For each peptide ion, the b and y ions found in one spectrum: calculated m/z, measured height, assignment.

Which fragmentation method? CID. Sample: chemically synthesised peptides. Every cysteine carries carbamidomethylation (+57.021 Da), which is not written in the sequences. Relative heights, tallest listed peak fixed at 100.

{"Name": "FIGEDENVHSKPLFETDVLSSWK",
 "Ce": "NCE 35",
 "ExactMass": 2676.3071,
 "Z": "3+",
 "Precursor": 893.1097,
 "productMz": [420.22,507.26,562.25,620.34,628.80,677.33,711.37,719.41,733.87,775.42,805.34,818.93,834.44,871.92,904.40,922.45,935.48,937.00,979.96,994.02,1029.49,1041.46,1058.54,1064.53,1086.04,1116.05,1128.50,1129.55,1173.07,1180.57,1209.08,1211.59,1256.59,1265.63,1266.11,1324.68,1421.73],
 "RelativeIntensity": [1.0,3.0,2.0,4.0,2.0,2.0,12.0,6.0,5.0,6.0,2.0,10.0,4.0,5.0,2.0,2.0,7.0,5.0,4.0,3.0,2.0,5.0,9.0,7.0,5.0,16.0,2.0,3.0,1.0,4.0,100.0,9.0,6.0,1.0,4.0,1.0,10.0],
 "label": ["y3","y4","b5","y5","b11++","b12++","y12++","y6","b13++","y13++","b7","y14++","y7","b15++","b8","b16++","y8","y16++","b17++","y17++","b18++","b9","y18++","y9","b19++","y19++","b10","b20++","b21++","y20++","y21++","y10","b11","y22++","b22++","y11","y12"]}

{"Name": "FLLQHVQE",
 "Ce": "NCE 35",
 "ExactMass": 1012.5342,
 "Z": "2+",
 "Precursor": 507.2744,
 "productMz": [148.06,261.16,276.12,369.72,374.24,375.19,377.20,433.74,512.25,639.36,640.30,738.43,753.39,866.49],
 "RelativeIntensity": [4.0,44.0,9.0,2.0,10.0,6.0,11.0,46.0,2.0,8.0,18.0,25.0,100.0,35.0],
 "label": ["y1","b2","y2","b6++","b3","y3","y6++","y7++","y4","b5","y5","b6","y6","b7"]}

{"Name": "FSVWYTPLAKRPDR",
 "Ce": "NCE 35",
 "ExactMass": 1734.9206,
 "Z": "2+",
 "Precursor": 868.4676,
 "productMz": [387.20,520.26,527.31,608.84,683.32,701.88,742.43,751.42,781.41,784.37,952.57,994.50,1053.62,1349.74,1561.82],
 "RelativeIntensity": [17.7,5.9,5.9,5.9,11.8,17.7,11.8,11.8,23.5,5.9,11.8,5.9,17.7,23.5,100.0],
 "label": ["y3","b4","y9++","y10++","b5","y11++","y6","y12++","b13++","b6","y8","b8","y9","b11","b13"]}

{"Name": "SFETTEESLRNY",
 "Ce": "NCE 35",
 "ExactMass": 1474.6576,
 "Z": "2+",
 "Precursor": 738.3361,
 "productMz": [235.11,296.12,364.15,452.23,465.20,556.76,565.31,566.25,590.78,621.29,647.80,652.34,695.29,781.38,824.33,910.43,911.36,1011.47,1024.45,1112.52,1180.55,1241.56,1294.59],
 "RelativeIntensity": [7.0,34.0,9.0,62.0,8.0,6.0,22.0,9.0,28.0,9.0,42.0,40.0,10.0,36.0,12.0,30.0,16.0,20.0,11.0,22.0,100.0,11.0,5.0],
 "label": ["b2","y2","b3","y3","b4","y9++","y4","b5","b10++","y10++","b11++","y5","b6","y6","b7","y7","b8","y8","b9","y9","b10","y10","b11"]}